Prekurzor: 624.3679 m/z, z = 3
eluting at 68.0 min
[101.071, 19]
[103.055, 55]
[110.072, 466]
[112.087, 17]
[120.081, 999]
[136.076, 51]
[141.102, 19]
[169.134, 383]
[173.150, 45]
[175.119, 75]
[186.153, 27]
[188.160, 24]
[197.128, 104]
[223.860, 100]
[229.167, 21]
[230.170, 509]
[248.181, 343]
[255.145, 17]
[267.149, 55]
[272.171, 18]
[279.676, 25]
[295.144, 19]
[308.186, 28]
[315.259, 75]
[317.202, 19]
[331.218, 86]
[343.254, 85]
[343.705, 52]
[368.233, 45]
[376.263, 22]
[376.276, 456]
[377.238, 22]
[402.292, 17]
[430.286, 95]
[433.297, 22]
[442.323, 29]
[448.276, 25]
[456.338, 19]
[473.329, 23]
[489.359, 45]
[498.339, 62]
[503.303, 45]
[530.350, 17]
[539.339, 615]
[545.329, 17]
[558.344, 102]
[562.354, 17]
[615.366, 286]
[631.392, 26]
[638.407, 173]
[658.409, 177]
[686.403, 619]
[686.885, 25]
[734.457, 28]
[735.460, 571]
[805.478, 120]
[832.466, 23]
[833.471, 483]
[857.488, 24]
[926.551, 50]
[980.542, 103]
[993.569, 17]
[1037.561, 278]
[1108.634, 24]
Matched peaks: 376.276 = y1, 539.339 = y2, 638.407 = y3, 735.460 = y4, 368.233 = y4++, 331.218 = b1, 430.286 = b2, 558.344 = b3, 615.366 = b4, 686.403 = b5, 833.471 = b6, 980.542 = b7, 1037.561 = b8, 402.292 = a2, 530.350 = a3, 658.409 = a5, 805.478 = a6, 169.134 = internal VP-CO, 197.128 = internal VP, 267.149 = internal FF-CO, 295.144 = internal FF, 101.071 = imm Q, 120.081 = imm F, 136.076 = imm Y, 230.170 = whole tag
Best match: [+229.1629]-TVQGAFFGVPVYK[+229.1629], 0.99
Modifications: a TMT 6/10/11-plex tag on the N-terminus and a TMT 6/10/11-plex tag on K13; Error: +3.2 ppm; Order not shown by the fragments: none

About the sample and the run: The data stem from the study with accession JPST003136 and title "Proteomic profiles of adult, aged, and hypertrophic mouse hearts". The sample was obtained from Mus musculus. Experimental condition: strain: C57BL/6J; material: heart left ventricle. Enzyme: trypsin. Instrument: Q Exactive; fragmentation: HCD.